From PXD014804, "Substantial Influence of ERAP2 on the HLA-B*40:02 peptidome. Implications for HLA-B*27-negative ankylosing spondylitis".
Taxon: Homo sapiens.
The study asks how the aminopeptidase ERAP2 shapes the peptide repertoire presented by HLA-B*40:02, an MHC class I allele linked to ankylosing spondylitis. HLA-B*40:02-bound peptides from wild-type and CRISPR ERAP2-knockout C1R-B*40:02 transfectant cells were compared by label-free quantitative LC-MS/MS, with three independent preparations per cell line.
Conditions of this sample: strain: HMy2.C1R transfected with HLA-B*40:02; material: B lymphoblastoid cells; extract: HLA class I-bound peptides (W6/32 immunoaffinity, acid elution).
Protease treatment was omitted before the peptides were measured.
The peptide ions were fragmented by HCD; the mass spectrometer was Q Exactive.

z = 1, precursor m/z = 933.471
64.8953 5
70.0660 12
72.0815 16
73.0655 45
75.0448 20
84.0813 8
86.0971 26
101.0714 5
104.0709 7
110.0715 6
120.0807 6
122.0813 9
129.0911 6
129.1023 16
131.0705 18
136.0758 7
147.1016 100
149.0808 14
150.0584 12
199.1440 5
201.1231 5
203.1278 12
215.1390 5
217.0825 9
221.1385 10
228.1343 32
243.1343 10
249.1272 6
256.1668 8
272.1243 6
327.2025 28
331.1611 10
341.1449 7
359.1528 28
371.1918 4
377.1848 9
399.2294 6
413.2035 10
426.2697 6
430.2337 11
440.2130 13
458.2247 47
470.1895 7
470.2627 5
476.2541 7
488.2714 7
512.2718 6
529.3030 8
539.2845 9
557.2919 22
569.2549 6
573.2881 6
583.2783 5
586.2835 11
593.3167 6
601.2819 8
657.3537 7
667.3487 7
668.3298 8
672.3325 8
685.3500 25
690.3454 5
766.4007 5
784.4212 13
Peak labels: 150.0584 = y_1, 249.1272 = y_2, 377.1848 = y_3, 476.2541 = y_4, 359.1528 = b_4, 458.2247 = b_5, 557.2919 = b_6, 685.3500 = b_7, 784.4212 = b_8, 341.1449 = b_4-H2O, 440.2130 = b_5-H2O, 539.2845 = b_6-H2O, 668.3298 = b_7-NH3, 331.1611 = a_4, 657.3537 = a_7, 256.1668 = int(GVV), 272.1243 = int(DGV), 327.2025 = int(VVQ), 371.1918 = int(DGVV), 426.2697 = int(VVVQ), 72.0815 = imm. V, 101.0714 = imm. Q
Assignment: SDGVVVQVM
Estimated probability: 99%
Molecular formula: C39H68N10O14S
Theoretical neutral mass: 932.4637 Da
Share of listed intensity explained: 36%
Bonds covered: 5 of 8
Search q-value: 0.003
From protein: Ras GTPase-activating protein-binding protein 2 (G3BP2, Q9UN86)
Organism: Homo sapiens
Precursor neutral mass: 932.464 Da
Stretches of unproven order: S1-V4